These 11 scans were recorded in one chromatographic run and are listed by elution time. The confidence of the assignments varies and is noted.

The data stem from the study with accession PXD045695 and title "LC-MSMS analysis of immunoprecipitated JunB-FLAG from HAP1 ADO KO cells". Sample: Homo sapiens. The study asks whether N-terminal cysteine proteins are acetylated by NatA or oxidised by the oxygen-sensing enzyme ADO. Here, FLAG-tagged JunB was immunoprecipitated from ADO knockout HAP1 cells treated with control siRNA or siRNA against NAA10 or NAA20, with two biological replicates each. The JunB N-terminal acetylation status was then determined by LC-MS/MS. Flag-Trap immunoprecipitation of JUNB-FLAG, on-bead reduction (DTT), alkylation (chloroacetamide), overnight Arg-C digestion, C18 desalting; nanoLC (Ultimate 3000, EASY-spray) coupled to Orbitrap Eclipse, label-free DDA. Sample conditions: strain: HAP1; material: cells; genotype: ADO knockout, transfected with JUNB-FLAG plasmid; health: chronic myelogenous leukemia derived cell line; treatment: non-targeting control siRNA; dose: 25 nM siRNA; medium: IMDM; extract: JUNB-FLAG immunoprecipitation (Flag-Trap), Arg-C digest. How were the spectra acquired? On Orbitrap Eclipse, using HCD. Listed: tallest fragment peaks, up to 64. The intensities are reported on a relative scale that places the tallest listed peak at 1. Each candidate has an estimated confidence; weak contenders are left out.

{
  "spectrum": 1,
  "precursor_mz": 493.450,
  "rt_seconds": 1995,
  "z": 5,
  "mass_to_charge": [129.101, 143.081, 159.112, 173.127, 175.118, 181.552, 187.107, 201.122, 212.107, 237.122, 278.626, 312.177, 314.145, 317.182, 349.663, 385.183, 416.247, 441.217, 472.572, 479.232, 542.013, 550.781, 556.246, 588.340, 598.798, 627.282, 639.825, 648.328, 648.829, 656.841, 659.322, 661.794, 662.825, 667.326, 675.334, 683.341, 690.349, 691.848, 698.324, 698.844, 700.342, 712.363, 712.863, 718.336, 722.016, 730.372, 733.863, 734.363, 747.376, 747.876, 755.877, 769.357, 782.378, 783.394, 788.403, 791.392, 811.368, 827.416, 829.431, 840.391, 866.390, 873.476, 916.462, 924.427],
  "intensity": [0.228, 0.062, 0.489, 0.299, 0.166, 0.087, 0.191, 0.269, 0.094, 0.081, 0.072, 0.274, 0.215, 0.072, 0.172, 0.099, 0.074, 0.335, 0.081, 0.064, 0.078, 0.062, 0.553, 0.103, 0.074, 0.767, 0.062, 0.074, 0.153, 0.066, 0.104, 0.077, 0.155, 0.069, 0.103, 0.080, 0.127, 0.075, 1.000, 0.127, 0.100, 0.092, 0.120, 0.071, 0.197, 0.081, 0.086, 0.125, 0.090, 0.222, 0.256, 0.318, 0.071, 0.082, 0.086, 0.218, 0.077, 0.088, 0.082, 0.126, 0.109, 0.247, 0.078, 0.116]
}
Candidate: ISVTSKVQADIHDTQAAAADEHR [0.99]
Formula: C102H167N33O38
Protein: TGF-beta-activated kinase 1 and MAP3K7-binding protein 3 (TAB3, Q8N5C8)
Position in protein: 644-666
Precursor neutral mass: 2462.214 Da
Identified fragments:
  143.081 int AA
  159.112 int SV-CO
  173.127 a2
  175.118 y1
  187.107 int SV
  201.122 b2
  212.107 y3-H2O^2
  278.626 y4^2
  312.177 y2
  314.145 y5^2
  317.182 int TSK
  349.663 y6^2
  385.183 y7^2
  416.247 int VTSK
  441.217 y3
  556.246 y4
  627.282 y5
  659.322 y18^3
  698.324 y6
  722.016 y20^3
  769.357 y7
  840.391 y8
  866.390 y16-NH3^2
  924.427 y17^2

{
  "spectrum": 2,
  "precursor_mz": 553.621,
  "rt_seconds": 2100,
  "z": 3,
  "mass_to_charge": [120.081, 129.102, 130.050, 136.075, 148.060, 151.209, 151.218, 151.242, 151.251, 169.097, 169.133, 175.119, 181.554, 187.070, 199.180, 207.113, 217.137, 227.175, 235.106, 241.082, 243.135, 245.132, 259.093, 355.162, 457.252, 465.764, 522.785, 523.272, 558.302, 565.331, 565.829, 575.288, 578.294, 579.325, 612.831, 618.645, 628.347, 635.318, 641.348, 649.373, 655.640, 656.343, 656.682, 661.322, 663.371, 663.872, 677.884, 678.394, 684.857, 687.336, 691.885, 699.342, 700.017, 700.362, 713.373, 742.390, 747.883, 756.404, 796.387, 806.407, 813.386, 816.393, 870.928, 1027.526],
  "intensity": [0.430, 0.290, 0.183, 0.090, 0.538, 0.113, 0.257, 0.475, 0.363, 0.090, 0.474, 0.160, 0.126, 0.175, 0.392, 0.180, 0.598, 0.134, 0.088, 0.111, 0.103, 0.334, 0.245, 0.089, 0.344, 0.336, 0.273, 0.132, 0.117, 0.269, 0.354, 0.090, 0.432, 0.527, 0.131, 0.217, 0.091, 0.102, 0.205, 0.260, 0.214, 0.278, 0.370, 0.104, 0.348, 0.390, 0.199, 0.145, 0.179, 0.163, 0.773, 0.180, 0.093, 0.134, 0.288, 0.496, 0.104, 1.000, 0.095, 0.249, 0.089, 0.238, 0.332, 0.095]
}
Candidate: FIRRIEDNLPAGEE [0.90]
Formula: C72H115N21O24
Protein: Trafficking protein particle complex subunit 3 (TRAPPC3, O43617)
Position in protein: 167-180
Precursor neutral mass: 1657.841 Da
Identified fragments:
  120.081 immonium F
  130.050 y1-H2O
  148.060 y1
  259.093 y2-H2O
  355.162 int PAGE
  457.252 b7-NH3^2
  465.764 b7^2
  522.785 b8^2
  579.325 b9^2
  663.371 b11^2
  663.872 b11^2 13C
  691.885 b12^2
  747.883 b13-NH3^2
  756.404 b13^2
  1027.526 b8-NH3

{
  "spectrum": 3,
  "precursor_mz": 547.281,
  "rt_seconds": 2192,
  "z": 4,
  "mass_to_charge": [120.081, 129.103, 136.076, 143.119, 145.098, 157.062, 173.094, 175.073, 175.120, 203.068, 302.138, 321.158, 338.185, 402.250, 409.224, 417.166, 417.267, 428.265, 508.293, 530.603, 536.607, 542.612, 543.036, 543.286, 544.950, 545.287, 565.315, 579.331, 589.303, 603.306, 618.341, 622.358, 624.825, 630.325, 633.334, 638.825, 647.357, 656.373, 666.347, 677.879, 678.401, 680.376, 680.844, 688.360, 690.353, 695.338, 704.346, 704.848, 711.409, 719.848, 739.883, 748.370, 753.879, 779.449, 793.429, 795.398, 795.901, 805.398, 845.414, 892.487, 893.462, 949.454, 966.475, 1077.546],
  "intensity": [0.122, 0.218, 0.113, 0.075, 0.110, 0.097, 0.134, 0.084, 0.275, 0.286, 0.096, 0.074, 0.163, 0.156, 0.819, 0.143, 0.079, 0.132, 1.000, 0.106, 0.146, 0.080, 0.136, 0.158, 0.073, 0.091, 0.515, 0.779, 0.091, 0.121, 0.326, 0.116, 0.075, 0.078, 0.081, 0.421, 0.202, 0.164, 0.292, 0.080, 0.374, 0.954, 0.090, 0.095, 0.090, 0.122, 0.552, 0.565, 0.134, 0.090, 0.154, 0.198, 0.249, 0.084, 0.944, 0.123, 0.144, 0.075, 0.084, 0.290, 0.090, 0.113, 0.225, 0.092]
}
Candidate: FLRSEDGSGKGAAMVTAVAYR [0.99]
Formula: C94H152N28O30S
Protein: Hexokinase-2 (HK2, P52789)
Position in protein: 442-462
Precursor neutral mass: 2185.095 Da
Identified fragments:
  120.081 immonium F
  136.076 immonium Y
  145.098 int TA-CO
  173.094 int TA
  175.120 y1
  321.158 y2-NH3
  338.185 y2
  409.224 y3
  417.267 b3
  508.293 y4
  536.607 b16^3
  543.036 parent-NH3^4
  543.286 parent-NH3^4 13C
  579.331 y5
  603.306 b12^2
  638.825 b13^2
  680.376 y6
  695.338 b14-H2O^2
  704.346 b14^2
  704.848 b14^2 13C
  748.370 b6
  753.879 b15^2
  779.449 y7
  795.398 b16-H2O^2
  795.901 b16-NH3^2
  805.398 b7
  892.487 y8-H2O
  893.462 y8-NH3
  949.454 b9
  1077.546 b10
Likely co-fragmented peptide: SDVDLYQVR (2+, m/z 547.78): b2 203.068, b3 302.138, y3 402.250, b4 417.166, y4 565.315, y5 678.401, y6 793.429

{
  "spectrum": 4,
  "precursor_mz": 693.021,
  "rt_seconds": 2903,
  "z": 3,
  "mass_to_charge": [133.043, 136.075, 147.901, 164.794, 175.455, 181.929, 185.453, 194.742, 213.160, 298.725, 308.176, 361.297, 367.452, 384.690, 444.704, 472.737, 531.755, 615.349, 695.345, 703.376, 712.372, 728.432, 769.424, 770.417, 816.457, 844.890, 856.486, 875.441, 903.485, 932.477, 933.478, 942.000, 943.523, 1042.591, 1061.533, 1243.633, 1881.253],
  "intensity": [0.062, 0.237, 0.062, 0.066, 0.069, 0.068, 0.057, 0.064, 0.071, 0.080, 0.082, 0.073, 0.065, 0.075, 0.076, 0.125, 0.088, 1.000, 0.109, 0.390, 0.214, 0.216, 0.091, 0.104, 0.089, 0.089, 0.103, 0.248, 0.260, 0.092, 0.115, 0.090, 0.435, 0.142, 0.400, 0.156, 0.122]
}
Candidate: QQRDLAYC[Carbamidomethyl]VSQLPLTER [0.90]
Formula: C88H145N27O29S
Protein: Condensin complex subunit 1 (NCAPD2, Q15021)
Position in protein: 1222-1238
Precursor neutral mass: 2076.041 Da
Identified fragments:
  133.043 immonium C(cam)
  136.075 immonium Y
  308.176 y5^2
  615.349 y5
  695.345 b6-NH3
  712.372 b6
  728.432 y6
  856.486 y7
  875.441 b7
  943.523 y8
  1042.591 y9

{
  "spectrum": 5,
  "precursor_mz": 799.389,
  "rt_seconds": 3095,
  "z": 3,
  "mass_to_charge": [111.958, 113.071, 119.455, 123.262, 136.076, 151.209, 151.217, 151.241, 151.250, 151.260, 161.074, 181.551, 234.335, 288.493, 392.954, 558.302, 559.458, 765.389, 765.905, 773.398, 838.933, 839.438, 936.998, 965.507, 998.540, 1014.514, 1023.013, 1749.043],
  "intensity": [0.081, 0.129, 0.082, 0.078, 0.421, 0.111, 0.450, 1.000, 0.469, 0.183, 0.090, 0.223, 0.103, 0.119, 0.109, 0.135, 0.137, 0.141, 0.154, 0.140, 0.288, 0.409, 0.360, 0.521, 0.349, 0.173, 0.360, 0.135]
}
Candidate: GMYDGPVFDLTTTPKGGTPAGSAR [0.90]
Formula: C104H162N28O35S
Protein: Dihydropyrimidinase-related protein 3 (DPYSL3, Q14195)
Position in protein: 497-520
Precursor neutral mass: 2395.145 Da
Identified fragments:
  136.076 immonium Y
  161.074 a2
  558.302 y6
  773.398 y9
  838.933 y17^2
  839.438 y17^2 13C
  936.998 y19^2
  965.507 y20^2
  998.540 y11
  1014.514 y21-NH3^2
  1023.013 y21^2

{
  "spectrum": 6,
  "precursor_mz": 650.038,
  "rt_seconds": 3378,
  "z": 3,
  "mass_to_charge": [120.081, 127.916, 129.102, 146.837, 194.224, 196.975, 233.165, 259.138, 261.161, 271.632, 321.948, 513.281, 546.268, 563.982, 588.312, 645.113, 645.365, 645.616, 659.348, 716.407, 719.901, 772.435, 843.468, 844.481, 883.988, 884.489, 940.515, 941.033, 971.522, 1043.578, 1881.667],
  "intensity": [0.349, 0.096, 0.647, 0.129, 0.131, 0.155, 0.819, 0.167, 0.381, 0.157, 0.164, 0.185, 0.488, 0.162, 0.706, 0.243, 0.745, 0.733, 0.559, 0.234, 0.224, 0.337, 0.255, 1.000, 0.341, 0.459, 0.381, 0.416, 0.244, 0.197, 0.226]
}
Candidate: FIFEKKLAQALLEQGGR [0.90]
Formula: C90H146N24O24
Protein: Ankyrin repeat and LEM domain-containing protein 2 (ANKLE2, Q86XL3)
Position in protein: 100-116
Precursor neutral mass: 1947.092 Da
Identified fragments:
  120.081 immonium F
  233.165 a2
  261.161 b2
  546.268 y5
  659.348 y6
  772.435 y7
  843.468 y8
  844.481 y15^2
  971.522 y9

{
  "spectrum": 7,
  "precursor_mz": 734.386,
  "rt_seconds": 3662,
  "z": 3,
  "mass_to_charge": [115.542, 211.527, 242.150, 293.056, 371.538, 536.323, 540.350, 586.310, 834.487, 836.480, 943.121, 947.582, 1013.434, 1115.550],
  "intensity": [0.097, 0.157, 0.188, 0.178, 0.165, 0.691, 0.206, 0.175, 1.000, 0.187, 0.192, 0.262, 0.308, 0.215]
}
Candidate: LQKGLPEEDEDLGQIFTIR [0.90]
Formula: C97H157N25O33
Protein: Zinc finger homeobox protein 3 (ZFHX3, Q15911)
Position in protein: 1124-1142
Precursor neutral mass: 2200.136 Da
Identified fragments:
  242.150 b2
  536.323 y4
  540.350 b5
  834.487 y7
  947.582 y8

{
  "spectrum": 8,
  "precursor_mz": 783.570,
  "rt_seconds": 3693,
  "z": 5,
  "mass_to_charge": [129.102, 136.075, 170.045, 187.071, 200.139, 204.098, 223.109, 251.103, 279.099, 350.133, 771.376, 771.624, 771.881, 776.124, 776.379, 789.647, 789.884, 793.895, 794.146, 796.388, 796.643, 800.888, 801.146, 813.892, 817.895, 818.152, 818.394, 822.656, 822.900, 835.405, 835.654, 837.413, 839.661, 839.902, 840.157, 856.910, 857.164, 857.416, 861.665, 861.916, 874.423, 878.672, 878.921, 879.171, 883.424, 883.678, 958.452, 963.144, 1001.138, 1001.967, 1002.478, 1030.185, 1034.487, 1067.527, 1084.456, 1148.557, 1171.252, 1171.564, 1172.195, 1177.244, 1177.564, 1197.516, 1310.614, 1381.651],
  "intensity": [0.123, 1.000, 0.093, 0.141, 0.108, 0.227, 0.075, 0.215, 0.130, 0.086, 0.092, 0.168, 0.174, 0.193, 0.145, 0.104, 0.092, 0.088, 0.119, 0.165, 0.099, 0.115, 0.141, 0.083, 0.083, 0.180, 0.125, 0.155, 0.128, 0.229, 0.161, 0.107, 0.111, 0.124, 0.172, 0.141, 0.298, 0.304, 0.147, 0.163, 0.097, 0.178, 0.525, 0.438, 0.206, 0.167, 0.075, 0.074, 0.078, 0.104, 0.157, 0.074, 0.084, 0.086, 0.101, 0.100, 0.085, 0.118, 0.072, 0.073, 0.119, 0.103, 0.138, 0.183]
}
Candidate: DYFGAHTYELLAKPGQFIHTNWTGHGGTVSSSSYNA [0.60]; else something unlisted [0.40]
Precursor neutral mass: 3912.814 Da
Identified fragments:
  136.075 immonium Y
  187.071 y2-NH3
  204.098 y2
  251.103 a2
  279.099 b2
  350.133 y3-NH3
  1084.456 b9
  1197.516 b10
  1310.614 b11
  1381.651 b12

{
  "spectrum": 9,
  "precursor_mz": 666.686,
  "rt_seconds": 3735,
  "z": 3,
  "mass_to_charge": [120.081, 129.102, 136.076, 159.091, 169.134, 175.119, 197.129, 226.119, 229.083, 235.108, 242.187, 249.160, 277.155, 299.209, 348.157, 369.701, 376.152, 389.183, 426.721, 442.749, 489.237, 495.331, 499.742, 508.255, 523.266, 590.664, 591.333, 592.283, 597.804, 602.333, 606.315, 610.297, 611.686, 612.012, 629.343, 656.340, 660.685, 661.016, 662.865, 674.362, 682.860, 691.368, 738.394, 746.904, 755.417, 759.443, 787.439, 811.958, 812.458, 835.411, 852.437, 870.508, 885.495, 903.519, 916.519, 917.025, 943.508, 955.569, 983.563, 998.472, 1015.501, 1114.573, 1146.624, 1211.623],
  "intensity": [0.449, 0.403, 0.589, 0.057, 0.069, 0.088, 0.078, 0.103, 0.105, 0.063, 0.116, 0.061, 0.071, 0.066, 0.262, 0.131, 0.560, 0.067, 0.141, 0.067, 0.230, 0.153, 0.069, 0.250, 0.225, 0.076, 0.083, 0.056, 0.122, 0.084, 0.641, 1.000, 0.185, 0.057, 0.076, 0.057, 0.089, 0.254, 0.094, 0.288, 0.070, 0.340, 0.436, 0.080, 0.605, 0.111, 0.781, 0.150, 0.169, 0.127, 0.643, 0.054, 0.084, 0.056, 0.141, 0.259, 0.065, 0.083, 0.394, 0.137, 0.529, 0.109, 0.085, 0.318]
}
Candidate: [Acetyl]-ADFLKGLPVYNKSNFSR [0.99]
Formula: C92H140N24O26
Protein: DET1- and DDB1-associated protein 1 (DDA1, Q9BW61)
Position in protein: 2-18
Precursor neutral mass: 1997.036 Da
Identified fragments:
  120.081 immonium F
  136.076 immonium Y
  169.134 int PV-CO
  175.119 y1
  197.129 int PV
  229.083 b2
  235.108 int FS
  242.187 int LK
  299.209 int LKG
  348.157 a3
  369.701 y6^2
  376.152 b3
  426.721 y7^2
  442.749 b8^2
  489.237 b4
  499.742 y8-NH3^2
  508.255 y8^2
  523.266 y4
  590.664 y15^3
  592.283 y5-H2O
  597.804 y10-NH3^2
  602.333 int PVYNK
  606.315 y10^2
  610.297 y5
  656.340 b6-H2O
  660.685 parent-H2O^3
  661.016 parent-NH3^3
  682.860 y12-NH3^2
  691.368 y12^2
  738.394 y6
  746.904 y13-NH3^2
  755.417 y13^2
  759.443 a7
  787.439 b7
  811.958 y14^2
  812.458 y14^2 13C
  835.411 y7-NH3
  852.437 y7
  885.495 y15^2
  955.569 a9
  983.563 b9
  998.472 y8-NH3
  1015.501 y8
  1114.573 y9
  1146.624 b10
  1211.623 y10

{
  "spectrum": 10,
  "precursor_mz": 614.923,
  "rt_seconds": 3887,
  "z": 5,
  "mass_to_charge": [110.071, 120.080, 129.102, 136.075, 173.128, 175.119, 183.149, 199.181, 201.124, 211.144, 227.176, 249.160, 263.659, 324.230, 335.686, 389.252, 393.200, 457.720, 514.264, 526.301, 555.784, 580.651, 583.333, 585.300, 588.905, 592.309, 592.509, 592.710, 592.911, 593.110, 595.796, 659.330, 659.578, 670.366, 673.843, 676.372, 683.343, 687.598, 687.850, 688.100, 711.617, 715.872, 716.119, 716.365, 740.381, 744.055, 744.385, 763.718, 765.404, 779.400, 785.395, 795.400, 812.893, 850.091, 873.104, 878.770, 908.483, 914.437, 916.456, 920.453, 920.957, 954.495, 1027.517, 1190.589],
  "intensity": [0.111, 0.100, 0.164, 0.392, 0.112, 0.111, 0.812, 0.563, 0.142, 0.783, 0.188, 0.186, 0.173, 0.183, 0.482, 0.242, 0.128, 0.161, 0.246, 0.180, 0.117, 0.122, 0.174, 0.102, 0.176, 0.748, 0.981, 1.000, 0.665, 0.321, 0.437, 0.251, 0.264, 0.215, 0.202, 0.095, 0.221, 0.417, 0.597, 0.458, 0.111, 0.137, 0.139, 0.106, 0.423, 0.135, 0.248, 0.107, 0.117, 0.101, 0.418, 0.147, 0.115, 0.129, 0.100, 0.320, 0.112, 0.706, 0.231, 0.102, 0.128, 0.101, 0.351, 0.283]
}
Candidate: IPLLSDLTHQISKDYGVYLEDSGHTLR [0.99]
Formula: C137H216N36O44
Protein: Peroxiredoxin-4 (PRDX4, Q13162)
Position in protein: 174-200
Precursor neutral mass: 3069.579 Da
Identified fragments:
  110.071 immonium H
  136.075 immonium Y
  173.128 int LS-CO
  175.119 y1
  183.149 a2
  199.181 int LL-CO
  201.124 int LS
  211.144 b2
  227.176 int LL
  263.659 y4^2
  324.230 b3
  335.686 y6^2
  389.252 y3
  393.200 y7^2
  457.720 y8^2
  514.264 y9^2
  583.333 y5
  592.309 y26^5
  592.509 y26^5 13C
  592.710 y26^5 13C2
  592.911 y26^5 13C3
  595.796 y10^2
  670.366 y6
  673.843 y12^2
  785.395 y7
  812.893 y14^2
  878.770 y23^3
  914.437 y8
  916.456 y24^3
  920.453 y16^2
  920.957 y16^2 13C
  1027.517 y9
  1190.589 y10

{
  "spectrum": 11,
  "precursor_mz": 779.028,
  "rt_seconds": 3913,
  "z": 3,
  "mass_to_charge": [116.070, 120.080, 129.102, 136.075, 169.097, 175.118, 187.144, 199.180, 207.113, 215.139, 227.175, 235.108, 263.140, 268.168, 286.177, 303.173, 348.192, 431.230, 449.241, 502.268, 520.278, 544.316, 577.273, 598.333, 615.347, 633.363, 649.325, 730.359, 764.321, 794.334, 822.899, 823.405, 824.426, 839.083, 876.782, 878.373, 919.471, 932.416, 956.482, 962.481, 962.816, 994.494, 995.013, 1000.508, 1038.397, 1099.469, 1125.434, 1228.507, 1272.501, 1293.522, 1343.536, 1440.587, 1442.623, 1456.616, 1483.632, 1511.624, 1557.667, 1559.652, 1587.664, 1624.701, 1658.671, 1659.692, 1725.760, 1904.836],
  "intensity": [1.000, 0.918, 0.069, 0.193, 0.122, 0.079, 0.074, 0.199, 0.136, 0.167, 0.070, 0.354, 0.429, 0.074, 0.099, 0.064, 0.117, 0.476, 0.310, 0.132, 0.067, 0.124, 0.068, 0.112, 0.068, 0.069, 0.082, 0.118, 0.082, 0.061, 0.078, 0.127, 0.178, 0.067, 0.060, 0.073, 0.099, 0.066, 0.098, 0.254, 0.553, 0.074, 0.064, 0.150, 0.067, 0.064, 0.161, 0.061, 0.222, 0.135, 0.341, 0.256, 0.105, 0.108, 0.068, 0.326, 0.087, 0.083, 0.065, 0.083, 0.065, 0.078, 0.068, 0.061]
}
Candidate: YAITIAFSC[Carbamidomethyl]NPDHGIEDPAFP [0.90]
Formula: C106H151N25O33S
Protein: 2-oxoglutarate and iron-dependent oxygenase domain-containing protein 3 (OGFOD3, Q6PK18)
Position in protein: 299-319
Precursor neutral mass: 2334.062 Da
Identified fragments:
  116.070 y1
  120.080 immonium F
  136.075 immonium Y
  169.097 int PA
  187.144 int IT-CO
  207.113 a2
  215.139 int IT
  235.108 b2
  263.140 y2
  268.168 int AIT-H2O
  286.177 int AIT
  348.192 b3
  431.230 y4
  449.241 b4
  544.316 b5-H2O
  615.347 b6-H2O
  633.363 b6
  878.373 y16-H2O^2